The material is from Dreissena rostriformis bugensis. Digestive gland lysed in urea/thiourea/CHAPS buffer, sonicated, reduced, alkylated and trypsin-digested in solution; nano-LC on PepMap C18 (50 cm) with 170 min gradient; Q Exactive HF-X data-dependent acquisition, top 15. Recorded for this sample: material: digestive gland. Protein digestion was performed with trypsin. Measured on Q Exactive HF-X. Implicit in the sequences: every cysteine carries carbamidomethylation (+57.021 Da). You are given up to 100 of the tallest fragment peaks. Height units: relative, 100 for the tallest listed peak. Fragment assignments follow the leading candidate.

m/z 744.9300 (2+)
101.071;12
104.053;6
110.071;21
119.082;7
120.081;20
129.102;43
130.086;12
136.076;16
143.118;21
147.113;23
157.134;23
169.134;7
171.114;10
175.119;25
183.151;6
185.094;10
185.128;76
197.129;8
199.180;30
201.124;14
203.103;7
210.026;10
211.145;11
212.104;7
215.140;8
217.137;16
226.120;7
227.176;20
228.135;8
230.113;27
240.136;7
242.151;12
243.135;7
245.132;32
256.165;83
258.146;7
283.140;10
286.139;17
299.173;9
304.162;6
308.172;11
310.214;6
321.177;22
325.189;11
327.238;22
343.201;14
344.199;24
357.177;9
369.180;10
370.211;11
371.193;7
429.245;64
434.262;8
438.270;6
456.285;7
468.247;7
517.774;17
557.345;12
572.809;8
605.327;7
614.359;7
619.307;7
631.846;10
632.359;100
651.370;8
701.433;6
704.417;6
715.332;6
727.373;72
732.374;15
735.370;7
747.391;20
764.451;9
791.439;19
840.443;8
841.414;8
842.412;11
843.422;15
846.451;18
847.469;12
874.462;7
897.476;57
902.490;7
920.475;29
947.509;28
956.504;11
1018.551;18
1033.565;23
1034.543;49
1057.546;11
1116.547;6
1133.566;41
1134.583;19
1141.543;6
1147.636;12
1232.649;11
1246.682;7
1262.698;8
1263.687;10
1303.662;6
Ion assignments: imm Q 101.071, imm F 120.081, y1-H2O 129.102, y1-NH3 130.086, y1 147.113, a2 199.180, b2 227.176, y2-NH3 258.146, b3-H2O 310.214, y6-NH3++ 344.199, y4 429.245, b4-H2O 438.270, b4 456.285, y5 557.345, y10-NH3++ 572.809, y11++ 631.846, y6 704.417, y7 791.439, y8-H2O 902.490, y8 920.475, y9 1033.565, y11 1262.698
Best candidate: LLTQLESFKPGQK
Certainty: highly likely, 90%
Close rivals: none
Matched intensity: 23%
Backbone bonds with an ion: 8 of 12
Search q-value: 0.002